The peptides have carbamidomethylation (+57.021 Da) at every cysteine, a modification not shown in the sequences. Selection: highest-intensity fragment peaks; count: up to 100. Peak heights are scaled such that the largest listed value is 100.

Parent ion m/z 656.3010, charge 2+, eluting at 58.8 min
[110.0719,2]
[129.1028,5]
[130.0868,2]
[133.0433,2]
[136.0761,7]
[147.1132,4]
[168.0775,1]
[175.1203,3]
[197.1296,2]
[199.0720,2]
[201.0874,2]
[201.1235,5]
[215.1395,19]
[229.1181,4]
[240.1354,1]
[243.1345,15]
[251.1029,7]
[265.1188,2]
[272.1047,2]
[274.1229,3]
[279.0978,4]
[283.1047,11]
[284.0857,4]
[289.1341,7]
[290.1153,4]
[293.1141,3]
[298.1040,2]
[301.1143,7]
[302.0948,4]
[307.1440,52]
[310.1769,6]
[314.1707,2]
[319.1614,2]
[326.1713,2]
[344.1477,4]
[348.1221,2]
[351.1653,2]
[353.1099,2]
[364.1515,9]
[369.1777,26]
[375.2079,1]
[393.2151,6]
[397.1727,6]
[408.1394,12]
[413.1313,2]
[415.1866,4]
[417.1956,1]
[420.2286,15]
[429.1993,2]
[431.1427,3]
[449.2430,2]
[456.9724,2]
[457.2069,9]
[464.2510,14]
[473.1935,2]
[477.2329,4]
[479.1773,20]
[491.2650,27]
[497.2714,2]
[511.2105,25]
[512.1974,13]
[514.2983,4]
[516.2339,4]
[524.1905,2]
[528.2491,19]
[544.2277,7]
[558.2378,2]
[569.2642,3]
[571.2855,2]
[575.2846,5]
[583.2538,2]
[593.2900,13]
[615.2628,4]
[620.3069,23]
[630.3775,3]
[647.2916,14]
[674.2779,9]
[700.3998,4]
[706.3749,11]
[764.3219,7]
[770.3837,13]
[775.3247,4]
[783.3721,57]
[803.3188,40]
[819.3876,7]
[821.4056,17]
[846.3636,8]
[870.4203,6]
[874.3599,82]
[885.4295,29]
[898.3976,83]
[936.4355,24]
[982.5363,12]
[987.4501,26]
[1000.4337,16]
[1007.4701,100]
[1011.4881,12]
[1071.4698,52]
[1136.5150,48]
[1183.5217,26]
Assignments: y7 = 898.3976, b8-H2O = 874.3599, y6 = 783.3721, y2 = 307.1440, b7-H2O = 803.3188, y4 = 491.2650, b9-H2O = 987.4501, y10 = 1183.5217, b5-H2O = 511.2105, y5 = 620.3069, internal DYEA = 479.1773, y3 = 420.2286, precursor-H2O^2 = 647.2916, b5-NH3 = 512.1974, internal DYE = 408.1394, y8 = 1011.4881, b3-H2O = 283.1047, b6-H2O = 674.2779, internal YEA = 364.1515, internal DY-CO = 251.1029, Imm-Y = 136.0761, y2-H2O = 289.1341, b3 = 301.1143, b4-NH3 = 397.1727, y1-H2O = 129.1028, internal DI-CO = 201.1235, y1 = 147.1132, internal DID = 344.1477, b3-NH3 = 284.0857, internal DY = 279.0978, internal DI = 229.1181, internal YEAI = 477.2329, y2-NH3 = 290.1153, internal YE = 293.1141, internal IC = 274.1229, y1-NH3 = 130.0868, internal EAI = 314.1707, Imm-C(cam) = 133.0433, internal YE-CO = 265.1188, internal EA = 201.0874, b2-H2O = 168.0775
Proposed peptide: QGDIDYEAICK 99%
Modifications: only the fixed ones
Chemical formula: C55H86N14O21S
Intensity explained: 53%
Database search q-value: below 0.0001
Protein: 26S proteasome regulatory ATPase subunit,putative (BN1205_068990, B9PN40)
Position in protein: 333-343
Precursor neutral mass: 1310.587 Da
Order not shown by the fragments: G2-D3

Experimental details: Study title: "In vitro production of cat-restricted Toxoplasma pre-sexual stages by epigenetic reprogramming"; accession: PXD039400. The study covers Homo sapiens and Toxoplasma gondii RH. Sample details: strain: RH AP2XII-1 mAID / AP2XI-2 mAID; material: infected human foreskin fibroblast cells; genotype: AP2XII-1 and AP2XI-2 conditional double knockdown (auxin-inducible degron); treatment: indole-3-acetic acid (AP2 depletion); time: 48 h; medium: DMEM with 10% fetal bovine serum. Protease: trypsin. MS instrument: Q Exactive HF.